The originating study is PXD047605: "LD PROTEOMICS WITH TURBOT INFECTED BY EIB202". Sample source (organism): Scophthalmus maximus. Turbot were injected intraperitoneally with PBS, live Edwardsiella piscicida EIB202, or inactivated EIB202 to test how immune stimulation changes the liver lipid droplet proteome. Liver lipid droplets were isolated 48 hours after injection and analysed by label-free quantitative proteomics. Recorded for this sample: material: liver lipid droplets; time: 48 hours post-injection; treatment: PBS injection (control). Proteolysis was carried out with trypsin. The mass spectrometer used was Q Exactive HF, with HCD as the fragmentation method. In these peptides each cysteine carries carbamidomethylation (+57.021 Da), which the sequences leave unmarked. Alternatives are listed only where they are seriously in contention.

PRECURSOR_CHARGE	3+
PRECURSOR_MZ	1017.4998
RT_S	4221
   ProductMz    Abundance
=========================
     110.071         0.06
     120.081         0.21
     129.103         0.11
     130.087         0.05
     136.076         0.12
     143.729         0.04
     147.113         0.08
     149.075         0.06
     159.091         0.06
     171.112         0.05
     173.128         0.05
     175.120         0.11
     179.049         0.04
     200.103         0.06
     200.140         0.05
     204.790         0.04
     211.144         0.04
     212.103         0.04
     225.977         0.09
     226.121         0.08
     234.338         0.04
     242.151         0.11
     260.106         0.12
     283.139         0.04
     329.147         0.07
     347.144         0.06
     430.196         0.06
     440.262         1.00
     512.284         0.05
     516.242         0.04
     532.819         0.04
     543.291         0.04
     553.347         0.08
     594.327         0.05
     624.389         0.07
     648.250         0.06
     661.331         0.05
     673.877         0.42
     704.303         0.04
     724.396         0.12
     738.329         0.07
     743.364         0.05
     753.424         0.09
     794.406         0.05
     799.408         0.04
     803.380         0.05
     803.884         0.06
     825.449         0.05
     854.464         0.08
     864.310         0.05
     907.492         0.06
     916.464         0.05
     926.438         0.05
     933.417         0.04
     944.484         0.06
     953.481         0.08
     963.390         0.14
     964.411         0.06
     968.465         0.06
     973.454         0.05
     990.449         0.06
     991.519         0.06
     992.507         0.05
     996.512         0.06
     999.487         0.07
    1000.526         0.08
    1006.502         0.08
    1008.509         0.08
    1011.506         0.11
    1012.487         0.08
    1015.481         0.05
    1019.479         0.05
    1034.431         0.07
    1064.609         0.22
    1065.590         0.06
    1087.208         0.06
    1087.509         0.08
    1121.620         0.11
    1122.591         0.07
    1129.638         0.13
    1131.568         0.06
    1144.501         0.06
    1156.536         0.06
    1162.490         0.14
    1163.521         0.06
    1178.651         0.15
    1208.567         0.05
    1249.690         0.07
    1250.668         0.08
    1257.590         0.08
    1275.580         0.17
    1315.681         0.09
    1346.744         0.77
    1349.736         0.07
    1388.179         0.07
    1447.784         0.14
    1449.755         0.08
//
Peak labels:
mz,ion
159.091,imm W
171.112,VA internal
175.120,y1
200.103,AQ internal
211.144,PL internal
212.103,GGP internal
226.121,PAG internal
242.151,QL internal
260.106,b2
283.139,PAGG internal
329.147,QAE internal
347.144,b3
430.196,QAET internal
440.262,y4
532.819,y10^2
553.347,y5
624.389,y6
648.250,b5
673.877,y14^2
724.396,y15^2
753.424,y7
854.464,y8
864.310,b7
963.390,b8
1000.526,y20-NH3^2
1011.506,precursor-H2O^3
1034.431,b9
1064.609,y10
1121.620,y11
1162.490,b10
1178.651,y12
1249.690,y13
1275.580,b11
1346.744,y14
1447.784,y15
Matches:
  MQSWDSEVAQLQAETPAGGPLTEALPPAR (confidence 99%)
Modified residues: none
Molecular formula: C132H208N36O45S
Theoretical neutral mass: 3049.4815 Da
Precursor error: -1.3 ppm
Backbone bonds with an ion: 20 of 28
Source protein: NADH dehydrogenase [ubiquinone] 1 beta subcomplex subunit 9 (ndufb9, A0A2U9CWT7)
Location: 126-154
Species: Scophthalmus maximus
Residues whose order the peaks leave open: M1-Q2, W4-D5, S6-E7, Q12-E14, P20-L21, P26-A28